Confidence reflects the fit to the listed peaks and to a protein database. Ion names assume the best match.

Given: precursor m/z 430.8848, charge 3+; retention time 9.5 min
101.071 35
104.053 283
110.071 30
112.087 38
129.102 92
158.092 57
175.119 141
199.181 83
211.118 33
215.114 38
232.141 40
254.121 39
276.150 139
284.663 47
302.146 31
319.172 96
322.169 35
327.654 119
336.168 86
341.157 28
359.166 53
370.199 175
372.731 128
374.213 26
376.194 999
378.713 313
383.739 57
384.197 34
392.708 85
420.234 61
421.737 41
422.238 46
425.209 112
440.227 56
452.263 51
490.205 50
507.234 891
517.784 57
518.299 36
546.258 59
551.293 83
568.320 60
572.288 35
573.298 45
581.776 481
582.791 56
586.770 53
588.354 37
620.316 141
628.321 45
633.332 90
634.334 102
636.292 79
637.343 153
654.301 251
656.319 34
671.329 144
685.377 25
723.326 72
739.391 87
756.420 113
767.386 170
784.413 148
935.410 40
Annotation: 376.194 y4, 507.234 y5, 581.776 y11^2, 104.053 imm M, 654.301 b6-17, 767.386 b7-17, 784.413 b7, 671.329 b6, 175.119 y1, 620.316 y6, 276.150 b5-17^2, 327.654 b6-17^2, 756.420 a7, 425.209 precursor-17^3, 319.172 y3, 336.168 b6^2, 392.708 b7^2, 551.293 b5-17, 723.326 y7, 568.320 b5, 546.258 y10^2, 158.092 y1-17, 440.227 internal ARPD, 359.166 y4-17, 490.205 y5-17, 284.663 b5^2, 232.141 y2, 935.410 y9, 254.121 y5^2, 215.114 y2-17, 112.087 imm R-17, 384.197 b7-17^2, 302.146 y3-17
Peptide call: KARPDCIMGSGR
How sure: high, 99%
Other candidates: none
Modified residues: none
Monoisotopic mass: 1289.6333 Da
Mass error: -0.5 ppm
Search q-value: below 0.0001
Protein: Malate dehydrogenase (Oxaloacetate-decarboxylating) (NADP(+)) (Amuc_2106, B2UPN7)
Stretches of unproven order: P4-D5

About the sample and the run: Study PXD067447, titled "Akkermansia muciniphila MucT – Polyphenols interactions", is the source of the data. The sample derives from Akkermansia muciniphila ATCC BAA-835. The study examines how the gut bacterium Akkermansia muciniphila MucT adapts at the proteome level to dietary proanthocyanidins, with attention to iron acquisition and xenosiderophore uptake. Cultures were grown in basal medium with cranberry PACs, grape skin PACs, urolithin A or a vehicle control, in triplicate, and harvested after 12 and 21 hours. The sample: strain: MucT (ATCC BAA-835); material: cells; medium: basal medium; treatment: vehicle control; time: 12 h. Cleavage enzyme: trypsin. Instrument: Orbitrap Exploris 480; fragmentation: HCD.